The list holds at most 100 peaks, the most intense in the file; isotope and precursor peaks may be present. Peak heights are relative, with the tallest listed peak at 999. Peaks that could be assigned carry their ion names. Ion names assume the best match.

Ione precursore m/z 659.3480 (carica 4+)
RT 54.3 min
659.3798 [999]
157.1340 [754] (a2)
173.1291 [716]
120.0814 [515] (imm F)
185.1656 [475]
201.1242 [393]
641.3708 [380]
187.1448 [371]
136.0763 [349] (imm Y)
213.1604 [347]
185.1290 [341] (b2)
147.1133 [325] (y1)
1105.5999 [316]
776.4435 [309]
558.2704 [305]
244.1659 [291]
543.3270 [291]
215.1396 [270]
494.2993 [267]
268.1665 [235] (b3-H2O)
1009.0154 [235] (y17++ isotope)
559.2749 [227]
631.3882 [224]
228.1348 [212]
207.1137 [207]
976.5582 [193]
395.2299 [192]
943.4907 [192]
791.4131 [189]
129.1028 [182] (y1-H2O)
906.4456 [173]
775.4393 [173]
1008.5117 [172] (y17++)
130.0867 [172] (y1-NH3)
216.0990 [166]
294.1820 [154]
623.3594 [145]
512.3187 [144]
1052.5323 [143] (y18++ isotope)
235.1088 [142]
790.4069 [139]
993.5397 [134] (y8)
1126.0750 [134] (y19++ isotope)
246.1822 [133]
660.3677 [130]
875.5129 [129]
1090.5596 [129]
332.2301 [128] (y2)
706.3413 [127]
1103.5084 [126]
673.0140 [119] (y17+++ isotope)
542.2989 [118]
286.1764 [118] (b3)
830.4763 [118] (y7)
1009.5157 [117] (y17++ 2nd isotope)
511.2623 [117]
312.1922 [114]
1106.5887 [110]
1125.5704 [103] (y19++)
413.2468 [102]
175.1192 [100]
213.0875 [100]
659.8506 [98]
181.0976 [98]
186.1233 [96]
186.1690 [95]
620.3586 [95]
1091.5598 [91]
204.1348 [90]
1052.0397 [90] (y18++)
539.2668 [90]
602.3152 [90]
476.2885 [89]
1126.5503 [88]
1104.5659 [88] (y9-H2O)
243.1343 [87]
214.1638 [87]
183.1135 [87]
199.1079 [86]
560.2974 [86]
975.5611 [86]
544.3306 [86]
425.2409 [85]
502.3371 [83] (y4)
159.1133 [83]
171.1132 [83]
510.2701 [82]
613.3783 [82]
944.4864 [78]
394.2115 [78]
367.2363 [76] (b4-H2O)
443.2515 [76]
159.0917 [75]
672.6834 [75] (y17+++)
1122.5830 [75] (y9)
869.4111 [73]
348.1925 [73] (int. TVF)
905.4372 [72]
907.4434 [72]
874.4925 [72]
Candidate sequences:
1) AITVFSPDGHLFQVEYAQEAVK[Carbamidomethyl]K (prob. 75%)
Observed mass: 2633.363 Da

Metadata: Source organism: Homo sapiens. Protein digestion was performed with trypsin. Spectra were acquired by HCD fragmentation; the instrument was Q Exactive.